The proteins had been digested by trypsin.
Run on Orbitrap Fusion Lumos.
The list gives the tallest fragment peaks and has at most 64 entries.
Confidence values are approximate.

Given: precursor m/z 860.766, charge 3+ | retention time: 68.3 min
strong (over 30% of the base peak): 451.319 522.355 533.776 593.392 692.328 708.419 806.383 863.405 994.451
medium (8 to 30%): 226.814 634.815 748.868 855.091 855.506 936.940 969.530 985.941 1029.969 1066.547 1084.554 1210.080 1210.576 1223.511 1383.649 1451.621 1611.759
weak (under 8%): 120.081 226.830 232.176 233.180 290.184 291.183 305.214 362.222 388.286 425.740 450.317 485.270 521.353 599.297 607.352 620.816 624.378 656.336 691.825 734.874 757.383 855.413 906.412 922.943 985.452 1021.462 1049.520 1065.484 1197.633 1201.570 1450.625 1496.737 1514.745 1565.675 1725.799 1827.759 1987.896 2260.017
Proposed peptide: [+304.2071]-YRPETDMADLDNFDAAK[+304.2071]
Conf.: 99%
Other contenders: -
Modified residues: a TMTpro tag on the N-terminus and a TMTpro tag on K17
Formula: C100[13C]14H176N24[15N]4O37S
Explained intensity: 80%
Bonds covered: 13 of 16
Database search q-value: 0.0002
Neutral mass: 2579.276 Da
Ion assignments: immonium F 120.081; intact tag 305.214; b4²⁺ 425.740; y1 451.319; y6²⁺ 485.270; y2 522.355; b6²⁺ 533.776; y3 593.392; b7²⁺ 599.297; b2-NH3 607.352; b2 624.378; b8²⁺ 634.815; b9²⁺ 692.328; y4 708.419; b10²⁺ 748.868; b11²⁺ 806.383; precursor-NH3³⁺ 855.091; b12²⁺ 863.405; b13²⁺ 936.940; y6 969.530; b14-H2O²⁺ 985.452; b14-NH3²⁺ 985.941; b14²⁺ 994.451; b15-NH3²⁺ 1021.462; b15²⁺ 1029.969; b6-NH3 1049.520; b16²⁺ 1065.484; b6 1066.547; y7 1084.554; y8 1197.633; b9 1383.649; b10 1496.737; y11 1514.745; b11 1611.759; b12 1725.799; b14 1987.896